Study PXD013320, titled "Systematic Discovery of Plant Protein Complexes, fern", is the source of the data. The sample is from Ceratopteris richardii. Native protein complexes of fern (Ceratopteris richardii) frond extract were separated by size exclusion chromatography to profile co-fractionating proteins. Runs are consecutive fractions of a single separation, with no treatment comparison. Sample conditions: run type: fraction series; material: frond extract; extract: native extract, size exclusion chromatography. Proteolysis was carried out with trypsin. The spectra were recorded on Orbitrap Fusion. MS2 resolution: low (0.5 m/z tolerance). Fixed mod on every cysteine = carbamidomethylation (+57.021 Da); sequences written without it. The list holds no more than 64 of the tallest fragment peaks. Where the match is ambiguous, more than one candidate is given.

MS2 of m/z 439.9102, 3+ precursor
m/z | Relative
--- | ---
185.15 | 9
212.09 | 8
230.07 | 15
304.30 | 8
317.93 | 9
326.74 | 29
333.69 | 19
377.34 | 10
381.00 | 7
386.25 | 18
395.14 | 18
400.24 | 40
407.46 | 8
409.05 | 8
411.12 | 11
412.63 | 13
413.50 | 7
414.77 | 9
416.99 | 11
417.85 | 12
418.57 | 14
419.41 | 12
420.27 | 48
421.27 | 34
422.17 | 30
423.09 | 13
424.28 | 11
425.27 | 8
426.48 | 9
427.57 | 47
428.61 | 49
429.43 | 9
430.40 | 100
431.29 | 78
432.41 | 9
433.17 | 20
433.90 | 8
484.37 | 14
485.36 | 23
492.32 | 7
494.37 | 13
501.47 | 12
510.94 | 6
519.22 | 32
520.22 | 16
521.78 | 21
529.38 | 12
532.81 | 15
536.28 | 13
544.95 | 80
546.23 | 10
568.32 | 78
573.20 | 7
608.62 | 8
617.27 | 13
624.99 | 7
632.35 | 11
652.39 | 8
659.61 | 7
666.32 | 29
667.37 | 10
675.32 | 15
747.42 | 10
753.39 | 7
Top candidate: TKPNPNFVSSVK
Match probability: 99%
Modifications: none
Mass error: -0.1 ppm
Backbone bonds with an ion: 5 of 11
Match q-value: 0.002
Source protein: Rhodanese domain-containing protein (KP509_12G060800, A0A8T2TSP5)
Position in protein: 142-153
Organism: Ceratopteris richardii
Specificity: one end was not made by the enzyme
Order not shown by the fragments: P3-N6, S9-K12
Annotation: y10++ (544.95), y4 (420.27), b7++ (400.24), y5 (519.22), b6++ (326.74), y6 (666.32), y6++ (333.69), b2 (230.07), y6 13C (667.37), y11++ (608.62), b6 (652.39)